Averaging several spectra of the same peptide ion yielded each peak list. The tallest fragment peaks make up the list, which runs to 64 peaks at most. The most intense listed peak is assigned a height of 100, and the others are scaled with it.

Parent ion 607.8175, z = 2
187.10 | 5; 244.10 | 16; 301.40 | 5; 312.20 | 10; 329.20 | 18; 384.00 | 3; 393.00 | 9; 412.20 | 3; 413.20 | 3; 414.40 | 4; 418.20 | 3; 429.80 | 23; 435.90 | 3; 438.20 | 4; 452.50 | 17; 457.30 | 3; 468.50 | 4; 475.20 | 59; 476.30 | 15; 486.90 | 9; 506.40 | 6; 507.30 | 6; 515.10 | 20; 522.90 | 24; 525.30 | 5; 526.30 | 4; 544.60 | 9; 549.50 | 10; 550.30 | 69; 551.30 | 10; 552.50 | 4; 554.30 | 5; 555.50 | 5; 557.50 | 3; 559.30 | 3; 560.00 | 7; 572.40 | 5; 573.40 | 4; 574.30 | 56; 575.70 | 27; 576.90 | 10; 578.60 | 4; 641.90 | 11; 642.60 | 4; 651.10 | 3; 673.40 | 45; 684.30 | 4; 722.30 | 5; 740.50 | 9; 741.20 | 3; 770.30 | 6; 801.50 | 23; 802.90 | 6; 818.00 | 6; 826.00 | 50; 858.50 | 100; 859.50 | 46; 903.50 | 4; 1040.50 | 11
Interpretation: DAGIGQVVYHR
Certainty: 0.99
Modified residues: none | Formula: C53H83N17O16 | Theoretical neutral mass: 1213.6204 Da | Share of listed intensity explained: 63% | Backbone bonds with an ion: 10 of 10 | Protein: 3-keto-L-gulonate-6-phosphate decarboxylase UlaD (ulaD, P39304) | Position in protein: 127-137 | Taxon: Escherichia coli
Matched peaks:
ion	m/z
b2	187.10
b3	244.10
y2	312.20
a4	329.20
y7^2	429.80
y3-H2O	457.30
y3	475.20
y3 M+1	476.30
y9^2	515.10
b6-NH3	525.30
y10^2	550.30
y4	574.30
y5	673.40
b8	740.50
y6	801.50
y7	858.50
y7 M+1	859.50
b9	903.50
b10	1040.50

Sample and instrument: Sample source (organism): Escherichia coli. Frag. method: CID. Low-resolution MS/MS; allow 0.5 m/z on fragment masses.